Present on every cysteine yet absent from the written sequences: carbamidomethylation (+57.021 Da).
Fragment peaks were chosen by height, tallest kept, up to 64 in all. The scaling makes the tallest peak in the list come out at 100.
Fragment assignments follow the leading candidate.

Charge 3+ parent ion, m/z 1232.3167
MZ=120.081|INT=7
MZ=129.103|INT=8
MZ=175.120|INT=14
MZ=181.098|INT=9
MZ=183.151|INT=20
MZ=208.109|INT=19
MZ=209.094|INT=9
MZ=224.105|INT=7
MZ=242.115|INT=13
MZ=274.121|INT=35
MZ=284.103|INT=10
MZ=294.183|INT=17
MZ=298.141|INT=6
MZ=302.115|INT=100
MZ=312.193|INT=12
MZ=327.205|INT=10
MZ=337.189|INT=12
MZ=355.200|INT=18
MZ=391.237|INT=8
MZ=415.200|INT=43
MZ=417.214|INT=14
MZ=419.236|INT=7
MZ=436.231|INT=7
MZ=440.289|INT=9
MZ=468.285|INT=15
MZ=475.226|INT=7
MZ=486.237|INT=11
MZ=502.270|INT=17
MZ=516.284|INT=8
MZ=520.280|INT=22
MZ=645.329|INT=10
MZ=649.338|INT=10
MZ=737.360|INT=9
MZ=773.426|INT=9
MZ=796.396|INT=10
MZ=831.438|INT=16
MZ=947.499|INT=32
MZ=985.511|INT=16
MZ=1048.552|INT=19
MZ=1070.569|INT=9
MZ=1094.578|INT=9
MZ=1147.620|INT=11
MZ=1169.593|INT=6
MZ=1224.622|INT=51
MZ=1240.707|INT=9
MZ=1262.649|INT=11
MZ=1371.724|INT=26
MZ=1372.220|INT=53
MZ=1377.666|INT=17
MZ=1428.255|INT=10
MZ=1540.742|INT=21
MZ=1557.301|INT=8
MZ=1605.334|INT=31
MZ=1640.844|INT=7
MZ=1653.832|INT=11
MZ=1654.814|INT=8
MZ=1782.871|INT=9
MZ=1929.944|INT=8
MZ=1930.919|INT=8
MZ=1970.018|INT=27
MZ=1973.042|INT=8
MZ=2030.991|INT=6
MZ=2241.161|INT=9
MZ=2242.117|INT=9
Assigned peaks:
120.081  immonium F
175.120  y1
224.105  int PGS-18
242.115  int PGS
274.121  a2
284.103  b2-18
294.183  int PPV
302.115  b2
312.193  int LPT
327.205  int VVQ
337.189  int EKP-18
355.200  int EKP
415.200  b3
417.214  int PTFA
468.285  int PGSIL
475.226  y4
486.237  b4
516.284  int PTFAV
645.329  int PTFAVE
831.438  y7
985.511  y17^2
1371.724  y24^2
1372.220  y24^2+i
1428.255  y25^2
1605.334  y29^2
1640.844  y30^2
1970.018  y17
Assignment: DWIAPGSILPTFAVEKPPVVQVQEFDKVEGNER (0.90)
Modifications: none
Molecular formula: C169H260N42O51
Monoisotopic mass: 3693.9043 Da
Matched intensity: 54%
Cleavages seen: 9 of 32
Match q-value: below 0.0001
Source protein: Large ribosomal subunit protein mL38 (CAALFM_C203560CA, Q5AHD3)
Observed mass: 3693.928 Da
Stretches of unproven order: D1-W2, P5-I8, P10-K16, P17-D26, K27-E29, G30-E32

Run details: The origin of the sample is Candida albicans. Conditions of this sample: material: isolated mitochondria; extract: FASP trypsin digest. Protease: trypsin. Mass spectrometer LTQ Orbitrap Elite, fragmentation HCD.